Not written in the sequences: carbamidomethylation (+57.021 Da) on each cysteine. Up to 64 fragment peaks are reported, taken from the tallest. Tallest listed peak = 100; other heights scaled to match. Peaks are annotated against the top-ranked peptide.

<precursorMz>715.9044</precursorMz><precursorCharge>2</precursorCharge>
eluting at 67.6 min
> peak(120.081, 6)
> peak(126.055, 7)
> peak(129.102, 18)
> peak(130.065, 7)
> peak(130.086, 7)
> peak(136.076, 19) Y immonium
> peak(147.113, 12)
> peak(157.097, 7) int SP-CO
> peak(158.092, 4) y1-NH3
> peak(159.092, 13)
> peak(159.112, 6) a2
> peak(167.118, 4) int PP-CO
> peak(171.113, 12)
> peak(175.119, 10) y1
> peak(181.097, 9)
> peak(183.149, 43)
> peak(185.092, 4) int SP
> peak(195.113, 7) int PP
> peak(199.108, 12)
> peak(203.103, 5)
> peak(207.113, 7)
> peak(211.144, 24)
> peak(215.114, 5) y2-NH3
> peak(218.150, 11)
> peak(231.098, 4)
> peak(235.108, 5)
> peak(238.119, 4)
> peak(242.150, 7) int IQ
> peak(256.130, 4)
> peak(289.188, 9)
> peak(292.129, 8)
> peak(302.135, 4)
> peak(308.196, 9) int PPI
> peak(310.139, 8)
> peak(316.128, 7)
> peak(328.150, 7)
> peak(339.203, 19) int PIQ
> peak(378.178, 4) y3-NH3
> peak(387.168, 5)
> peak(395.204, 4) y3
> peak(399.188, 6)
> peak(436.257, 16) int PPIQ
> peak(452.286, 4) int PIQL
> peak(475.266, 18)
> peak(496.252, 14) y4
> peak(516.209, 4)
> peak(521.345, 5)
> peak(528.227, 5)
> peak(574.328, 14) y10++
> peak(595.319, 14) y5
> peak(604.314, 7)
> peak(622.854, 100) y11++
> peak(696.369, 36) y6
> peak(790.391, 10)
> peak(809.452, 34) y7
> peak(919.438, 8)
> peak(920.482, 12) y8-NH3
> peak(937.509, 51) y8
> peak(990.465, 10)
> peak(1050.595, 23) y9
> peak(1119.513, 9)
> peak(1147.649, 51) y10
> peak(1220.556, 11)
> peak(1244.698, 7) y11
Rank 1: VSPPIQLTVTYGR [0.99]
Modifications: none | Chemical formula: C65H107N17O19 | Precursor mass error: +0.9 ppm | Cleavages seen: 10 of 12 | Protein: Sulfatase-modifying factor enzyme-like domain-containing protein (TDE_2714, Q73J62) | Location: 292-304 | Precursor neutral mass: 1429.794 Da
Another precursor seems to contribute: LPTEAEWEWAAK (2+, m/z 715.85): y1 147.113, b2 211.144, y2 218.150, y3 289.188, y4 475.266, y6 790.391, y8 990.465, y9 1119.513, y10 1220.556

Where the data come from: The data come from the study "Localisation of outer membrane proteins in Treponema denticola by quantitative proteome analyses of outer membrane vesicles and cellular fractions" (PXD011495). Material from Treponema denticola ATCC 35405 was analysed. Sample conditions: strain: ATCC 35405. The protease here was trypsin. Spectra were acquired on Q Exactive.